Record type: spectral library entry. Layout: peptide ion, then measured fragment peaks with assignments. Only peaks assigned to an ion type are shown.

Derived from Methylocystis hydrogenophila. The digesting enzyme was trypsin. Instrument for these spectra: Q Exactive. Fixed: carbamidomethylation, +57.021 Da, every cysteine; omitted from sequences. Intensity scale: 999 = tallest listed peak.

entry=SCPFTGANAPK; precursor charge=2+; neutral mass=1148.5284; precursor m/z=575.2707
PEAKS
131.0816, 198 internal TG-CO
159.0765, 77 internal TG
217.1336, 246 internal PF-CO
220.0750, 238 a(2)
244.1656, 125 y(2)
245.1285, 152 internal PF
248.0698, 496 b(2)
442.7348, 172 y(9)-H2O^2
451.7400, 385 y(9)^2
557.3043, 132 y(6)
658.3513, 387 y(7)
805.4203, 214 y(8)
885.4542, 54 y(9)-NH3
902.4722, 999 y(9)
END
Est. probability: 0.99